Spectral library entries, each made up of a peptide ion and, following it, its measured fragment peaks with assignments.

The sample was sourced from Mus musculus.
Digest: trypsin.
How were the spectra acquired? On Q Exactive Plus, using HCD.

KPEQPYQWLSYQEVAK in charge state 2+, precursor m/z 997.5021
147.113 = 33.6 (y1)
159.092 = 10.6 (W immonium)
199.180 = 13.3
200.140 = 11.0 (y2-H2O)
201.124 = 10.6 (y2-NH3)
209.128 = 8.2 (b2-NH3)
211.143 = 8.2
218.150 = 58.7 (y2)
226.155 = 43.7 (b2)
227.103 = 16.7 (PE internal)
251.103 = 8.1 (SY internal)
258.110 = 9.7 (EQ internal)
292.129 = 8.3 (YQ internal)
317.217 = 32.0 (y3)
337.185 = 50.5 (b3-H2O)
355.161 = 41.6 (PEQ internal)
355.199 = 10.9 (b3)
372.183 = 7.9
389.180 = 12.9 (QPY internal)
421.213 = 9.1
446.258 = 11.2 (y4)
466.230 = 50.8 (b4-NH3)
483.254 = 34.7 (b4)
508.202 = 9.0 (SYQE internal)
563.270 = 11.8
574.318 = 16.8 (y5)
596.271 = 9.9
688.339 = 11.6
701.839 = 12.4 (b11-H2O++)
743.372 = 12.1 (b6)
811.409 = 9.9 (y13-H2O++)
811.908 = 11.8 (y13-NH3++)
821.365 = 10.4
824.421 = 56.8 (y7)
839.391 = 16.5 (b13++)
871.435 = 14.4 (b7)
888.373 = 9.7
933.459 = 12.8 (y15++)
937.495 = 28.5 (y8)
950.399 = 8.6
975.965 = 12.7
982.480 = 8.9
988.495 = 31.2 (parent-H2O++)
988.994 = 71.2 (parent-NH3++)
1042.502 = 11.0
1057.513 = 15.5 (b8)
1103.103 = 7.8
1123.574 = 33.4 (y9)
1170.587 = 49.9 (b9)
1215.632 = 9.8
1252.630 = 11.5
1257.626 = 32.4 (b10)
1316.714 = 9.9
1324.522 = 34.4
1325.495 = 15.9
1403.689 = 9.8 (b11-NH3)
1420.672 = 12.3 (b11)
1421.693 = 12.4
1511.747 = 100.0 (y12)
1623.789 = 12.6
1677.808 = 12.3 (b13)
1678.777 = 17.0
1776.879 = 14.0 (b14)
1865.886 = 9.8 (y15)
How sure: 0.99

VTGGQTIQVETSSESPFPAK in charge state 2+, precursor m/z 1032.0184
147.113 = 8.5 (y1)
173.129 = 8.6 (a2)
201.123 = 15.7 (b2)
233.124 = 6.5
243.108 = 10.2 (GGQ internal)
297.193 = 4.9 (y3-H2O)
299.135 = 5.1
315.202 = 67.0 (y3)
326.144 = 12.2
332.193 = 13.4
343.197 = 6.4 (QTI internal)
344.156 = 38.2 (TGGQ internal)
398.205 = 8.4
410.167 = 4.9
412.219 = 5.5
425.214 = 4.9 (b5-H2O)
426.198 = 5.2 (b5-NH3)
427.192 = 13.6
439.230 = 11.9
443.224 = 15.4 (b5)
445.203 = 6.8
457.241 = 4.9
508.251 = 7.3
509.239 = 5.0
511.290 = 7.6
522.267 = 5.2
523.253 = 5.4
526.260 = 25.1 (b6-H2O)
527.255 = 6.3
540.277 = 18.1
541.267 = 5.4
544.272 = 15.7 (b6)
558.288 = 10.9
559.324 = 49.9 (y5)
594.325 = 5.1
611.347 = 4.9
612.338 = 6.8
621.333 = 6.7
622.322 = 7.6
629.359 = 5.8 (a7)
639.345 = 22.4 (b7-H2O)
646.354 = 35.4 (y6)
657.358 = 14.1 (b7)
668.332 = 4.9
767.406 = 9.8 (b8-H2O)
768.397 = 7.5
775.396 = 5.5 (y7)
785.416 = 10.1 (b8)
862.431 = 20.6 (y8)
866.471 = 4.9 (b9-H2O)
884.481 = 6.9 (b9)
949.461 = 25.4 (y9)
1050.506 = 40.8 (y10)
1161.543 = 9.9 (y11-H2O)
1179.552 = 90.7 (y11)
1260.602 = 6.2 (y12-H2O)
1278.620 = 76.6 (y12)
1371.655 = 5.4
1388.677 = 21.6 (y13-H2O)
1389.659 = 56.1 (y13-NH3)
1406.678 = 100.0 (y13)
1519.758 = 38.0 (y14)
1603.789 = 5.3 (y15-NH3)
1620.808 = 33.3 (y15)
How sure: 0.99

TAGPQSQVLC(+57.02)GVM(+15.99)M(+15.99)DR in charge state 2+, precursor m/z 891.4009
126.054 = 2.8
129.102 = 8.4
138.055 = 3.7
147.113 = 3.6
155.082 = 3.6 (b2-H2O)
173.092 = 2.5 (b2)
175.119 = 22.2 (y1)
204.087 = 3.2
226.118 = 11.2 (AGP internal)
230.113 = 2.4 (b3)
255.145 = 5.7
272.171 = 100.0
283.141 = 6.8 (GPQ internal)
292.130 = 2.7
313.150 = 2.3 (PQS internal)
322.188 = 2.6
337.150 = 2.4
354.179 = 2.4 (AGPQ internal)
392.183 = 2.3
426.198 = 2.8
441.209 = 6.6 (PQSQ internal)
520.224 = 6.8
584.217 = 8.5 (y4)
635.281 = 2.5
652.301 = 2.7 (b7-H2O)
676.314 = 9.0
740.306 = 10.6 (y6)
744.856 = 6.8
751.379 = 2.3 (b8-H2O)
772.346 = 7.0
773.359 = 2.9 (y14-CH4SO++)
776.427 = 3.2
776.849 = 3.6 (y13++)
777.359 = 7.1
805.360 = 3.2 (y14++)
824.429 = 15.2
827.463 = 44.2
828.478 = 5.6
836.339 = 15.2 (y7-CH4SO)
844.402 = 8.8
885.425 = 7.8
900.326 = 10.9
901.341 = 6.3
949.424 = 23.3 (y8-CH4SO)
984.481 = 3.1
1013.421 = 21.4 (y8)
1014.438 = 8.0
1048.491 = 14.2 (y9-CH4SO)
1112.491 = 15.8 (y9)
1113.508 = 7.1
1154.572 = 6.7
1155.551 = 2.3
1172.595 = 2.4
1173.597 = 2.9
1176.558 = 7.5
1199.599 = 7.4
1200.586 = 3.4
1240.551 = 2.8 (y10)
1253.646 = 8.9
1263.568 = 12.8
1264.588 = 7.5
1327.575 = 12.0 (y11)
1328.595 = 8.8 (b13-NH3)
1643.791 = 2.3
How sure: 0.99

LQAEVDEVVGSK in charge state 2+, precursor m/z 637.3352
91.055 = 6.4
97.729 = 11.7
101.071 = 9.1 (Q immonium)
102.055 = 10.7 (E immonium)
104.053 = 9.8
110.071 = 17.7
120.081 = 7.0
129.102 = 30.1 (y1-H2O)
130.086 = 10.1 (y1-NH3)
131.118 = 61.9
136.075 = 83.6
147.112 = 15.4 (y1)
155.081 = 10.7
173.128 = 19.3
175.118 = 14.8
186.123 = 8.1
197.128 = 6.8
200.103 = 6.4 (QA internal)
201.123 = 22.4 (EV-CO internal)
207.112 = 6.6
208.097 = 10.5
212.102 = 32.8
214.155 = 7.9 (a2)
225.123 = 32.0 (b2-NH3)
229.118 = 7.6 (EV internal)
233.091 = 30.3
242.149 = 75.4 (b2)
245.077 = 13.7 (DE internal)
261.087 = 10.6
278.114 = 11.7
291.165 = 29.6 (y3)
311.170 = 34.7
313.185 = 13.7 (b3)
330.165 = 6.3
340.150 = 4.2
344.144 = 13.0 (EVD internal)
384.205 = 10.5
390.233 = 37.0 (y4)
411.186 = 7.3
424.254 = 6.4
443.213 = 6.5 (VDEV internal)
489.301 = 9.5 (y5)
544.219 = 6.8
571.789 = 18.2 (y11-H2O++)
604.291 = 10.7
618.346 = 16.3 (y6)
643.287 = 13.0
683.387 = 6.2
733.367 = 32.0 (y7)
734.360 = 8.6
767.403 = 16.3
832.438 = 31.2 (y8)
843.417 = 9.9
844.415 = 14.9
846.418 = 8.7
917.460 = 4.1
943.473 = 7.9 (y9-H2O)
961.484 = 24.5 (y9)
962.474 = 9.1
1006.524 = 6.8
1032.517 = 100.0 (y10)
1072.534 = 7.3
1143.560 = 15.1
1207.578 = 18.5
How sure: 0.99

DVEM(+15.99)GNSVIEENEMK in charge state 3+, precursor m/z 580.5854
120.081 = 34.0
129.102 = 53.9 (y1-H2O)
130.086 = 20.4 (y1-NH3)
133.061 = 10.9
136.076 = 100.0
147.113 = 33.2 (y1)
159.113 = 9.5
166.086 = 9.4
169.060 = 10.0
169.097 = 10.4
169.133 = 12.0
171.149 = 9.1
175.119 = 31.1
187.107 = 51.9 (a2)
189.087 = 20.3
197.128 = 9.4
200.139 = 35.4
201.123 = 9.6
204.135 = 12.6
211.107 = 9.0
214.118 = 15.8
215.103 = 15.9 (b2)
215.138 = 10.8
217.081 = 10.8
228.134 = 48.0
233.092 = 21.7
240.134 = 10.6
244.092 = 17.0
261.088 = 13.6
272.171 = 19.3
278.113 = 25.1
278.150 = 12.4 (y2)
288.202 = 9.0
298.102 = 12.7
318.145 = 17.8
351.202 = 20.2
355.123 = 12.6
398.204 = 9.0
465.244 = 16.6
488.282 = 23.0
517.168 = 11.9
521.236 = 13.3 (y4)
548.323 = 13.6
562.298 = 11.6
589.318 = 12.0
615.264 = 8.7
635.351 = 24.9
650.279 = 21.3 (y5)
658.389 = 22.6
659.373 = 8.8
722.386 = 27.6
731.263 = 10.7 (b7-H2O)
749.278 = 17.2 (b7)
760.398 = 57.6
761.304 = 9.0 (y6-H2O)
773.413 = 16.2
779.322 = 46.7 (y6)
844.457 = 17.4
882.412 = 29.8
892.404 = 56.9 (y7)
946.455 = 9.3
974.514 = 13.1
996.457 = 9.5
1061.550 = 11.8
How sure: 0.99